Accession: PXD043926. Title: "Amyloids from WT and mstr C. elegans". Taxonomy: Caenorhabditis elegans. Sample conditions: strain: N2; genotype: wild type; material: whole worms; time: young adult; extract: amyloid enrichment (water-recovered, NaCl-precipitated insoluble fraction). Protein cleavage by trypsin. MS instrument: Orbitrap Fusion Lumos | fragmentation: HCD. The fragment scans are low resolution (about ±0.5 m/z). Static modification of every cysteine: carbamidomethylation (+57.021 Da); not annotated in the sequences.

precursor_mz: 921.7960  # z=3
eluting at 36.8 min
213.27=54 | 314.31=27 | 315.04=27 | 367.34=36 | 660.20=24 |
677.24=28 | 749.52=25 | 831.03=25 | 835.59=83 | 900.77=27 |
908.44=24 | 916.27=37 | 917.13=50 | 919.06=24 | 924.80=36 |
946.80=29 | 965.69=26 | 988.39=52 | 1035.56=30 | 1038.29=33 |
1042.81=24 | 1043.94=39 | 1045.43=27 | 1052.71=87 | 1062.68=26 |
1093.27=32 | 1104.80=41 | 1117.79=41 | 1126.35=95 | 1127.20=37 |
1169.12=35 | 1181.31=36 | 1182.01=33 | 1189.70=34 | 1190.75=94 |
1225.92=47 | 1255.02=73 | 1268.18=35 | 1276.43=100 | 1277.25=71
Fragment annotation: b2 (213.27); b3 (314.31); b6 or y5-NH3 (660.20); y5 (677.24); b9 or y17++ (988.39); b19++ (1043.94); y9-NH3 (1045.43); y18++ (1052.71); y9 (1062.68); y19++ (1126.35); y21++ (1225.92); y22++ (1276.43)
Top hit: VLTAQFEQAEERADIAENALSK(carb)MR
Confidence in the match: 0.35
Other contenders: -
Observed mass: 2762.366 Da